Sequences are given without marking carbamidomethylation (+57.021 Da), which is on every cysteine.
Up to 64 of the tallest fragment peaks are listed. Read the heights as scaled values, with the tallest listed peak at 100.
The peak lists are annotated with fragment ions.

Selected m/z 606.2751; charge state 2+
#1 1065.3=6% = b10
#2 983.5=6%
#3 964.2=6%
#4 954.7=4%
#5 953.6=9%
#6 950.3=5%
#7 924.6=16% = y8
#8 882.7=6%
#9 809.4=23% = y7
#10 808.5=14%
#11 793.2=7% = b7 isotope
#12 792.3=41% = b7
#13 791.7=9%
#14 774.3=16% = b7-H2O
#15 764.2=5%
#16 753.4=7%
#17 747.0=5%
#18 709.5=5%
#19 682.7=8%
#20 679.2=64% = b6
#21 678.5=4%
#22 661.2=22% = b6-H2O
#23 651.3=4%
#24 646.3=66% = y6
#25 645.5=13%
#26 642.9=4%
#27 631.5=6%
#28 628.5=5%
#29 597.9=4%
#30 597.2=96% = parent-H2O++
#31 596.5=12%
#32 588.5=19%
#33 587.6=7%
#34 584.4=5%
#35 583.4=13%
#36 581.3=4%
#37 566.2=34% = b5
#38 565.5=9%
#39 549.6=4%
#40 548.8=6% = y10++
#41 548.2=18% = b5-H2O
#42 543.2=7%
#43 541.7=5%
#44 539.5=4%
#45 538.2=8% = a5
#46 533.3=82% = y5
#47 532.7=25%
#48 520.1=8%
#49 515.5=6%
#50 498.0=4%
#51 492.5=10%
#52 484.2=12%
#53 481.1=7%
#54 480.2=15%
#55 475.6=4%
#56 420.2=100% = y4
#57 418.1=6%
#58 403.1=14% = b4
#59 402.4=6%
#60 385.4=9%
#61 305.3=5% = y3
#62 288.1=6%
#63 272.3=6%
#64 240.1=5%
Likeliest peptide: DGDDYIIN[+0.9840]GTK (confidence 98%)
Modifications: deamidation on N8; Mass error: +0.2 ppm; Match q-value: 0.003; Protein: Acyl-CoA dehydrogenase (acdA_1, A0A136WBL6); Location: 144-154; Organism: Anaerotignum neopropionicum; Precursor neutral mass: 1210.536 Da; Residues the ladder does not order: G2-D3, G9-T10

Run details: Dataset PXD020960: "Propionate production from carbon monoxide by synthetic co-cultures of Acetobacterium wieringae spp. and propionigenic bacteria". The study covers Acetobacterium wieringae and Anaerotignum neopropionicum DSM 3847. Experimental condition: strain: Acetobacterium wieringae strain JM + Anaerotignum neopropionicum DSM 3847; material: cell pellet; treatment: carbon monoxide with 20 mM acetate; medium: basal medium with 1 mM formate, 0.1 g/L yeast extract, 20 mM acetate, CO/N2/CO2 (50:30:20) headspace; time: day 15; extract: SDS lysate, in-gel trypsin digest; fraction: gel slice 2. Proteins were proteolysed with trypsin. Note that the data were acquired on LTQ Orbitrap with CID fragmentation. Fragment tolerance: 0.5 m/z.